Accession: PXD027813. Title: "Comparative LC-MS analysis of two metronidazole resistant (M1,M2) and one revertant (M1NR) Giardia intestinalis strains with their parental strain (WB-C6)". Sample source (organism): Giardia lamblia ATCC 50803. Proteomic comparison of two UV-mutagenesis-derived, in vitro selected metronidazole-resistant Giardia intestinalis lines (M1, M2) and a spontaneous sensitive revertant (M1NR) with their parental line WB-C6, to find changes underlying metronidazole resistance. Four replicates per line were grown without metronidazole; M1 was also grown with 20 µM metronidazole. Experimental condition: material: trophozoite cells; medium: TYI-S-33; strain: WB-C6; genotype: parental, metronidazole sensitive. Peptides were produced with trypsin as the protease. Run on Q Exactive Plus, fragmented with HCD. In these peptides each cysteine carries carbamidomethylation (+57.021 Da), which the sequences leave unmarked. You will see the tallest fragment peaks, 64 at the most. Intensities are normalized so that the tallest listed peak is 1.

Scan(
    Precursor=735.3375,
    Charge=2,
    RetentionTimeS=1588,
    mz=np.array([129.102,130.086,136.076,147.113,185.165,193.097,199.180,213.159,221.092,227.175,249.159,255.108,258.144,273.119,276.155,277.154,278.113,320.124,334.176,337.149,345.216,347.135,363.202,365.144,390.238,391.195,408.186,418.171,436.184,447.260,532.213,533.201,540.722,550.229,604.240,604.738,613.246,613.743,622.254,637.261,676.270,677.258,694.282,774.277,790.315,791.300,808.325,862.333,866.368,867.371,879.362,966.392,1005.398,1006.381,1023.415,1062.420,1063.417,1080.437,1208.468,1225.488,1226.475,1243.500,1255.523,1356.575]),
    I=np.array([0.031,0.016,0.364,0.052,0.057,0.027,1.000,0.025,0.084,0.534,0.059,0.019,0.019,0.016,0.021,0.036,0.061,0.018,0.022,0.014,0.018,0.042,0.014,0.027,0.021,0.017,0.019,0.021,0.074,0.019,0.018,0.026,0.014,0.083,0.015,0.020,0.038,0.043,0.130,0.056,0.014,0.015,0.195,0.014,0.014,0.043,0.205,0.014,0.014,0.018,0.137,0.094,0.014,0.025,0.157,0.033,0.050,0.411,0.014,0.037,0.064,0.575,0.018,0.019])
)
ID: IIYGGSANGSNCEK
ID confidence: 0.99
Molecular formula: C60H96N18O23S
Monoisotopic mass: 1468.6616 Da
Precursor mass error: -0.8 ppm
Matched intensity: 94%
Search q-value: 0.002
Annotation:
y1-H2O: 129.102
y1-NH3: 130.086
Y immonium: 136.076
y1: 147.113
internal YG-CO: 193.097
a2: 199.180
internal YG: 221.092
b2: 227.175
internal IY-CO: 249.159
internal SAN-H2O: 255.108
y2-H2O: 258.144
internal SAN: 273.119
y2: 276.155
internal IY: 277.154
internal YGG: 278.113
internal IYG: 334.176
internal YGGS: 365.144
b3: 390.238
internal IYGG: 391.195
y3-H2O: 418.171
y3: 436.184
b4: 447.260
y4-H2O: 532.213
y4-NH3: 533.201
y11^2+: 540.722
y4: 550.229
y12-H2O^2+: 613.246
y12-NH3^2+: 613.743
y12^2+: 622.254
y5: 637.261
y6-H2O: 676.270
y6-NH3: 677.258
y6: 694.282
y7-H2O: 790.315
y7-NH3: 791.300
y7: 808.325
y8-NH3: 862.333
y8: 879.362
y9: 966.392
y10-H2O: 1005.398
y10-NH3: 1006.381
y10: 1023.415
y11-H2O: 1062.420
y11-NH3: 1063.417
y11: 1080.437
y12-H2O: 1225.488
y12-NH3: 1226.475
y12: 1243.500
y13: 1356.575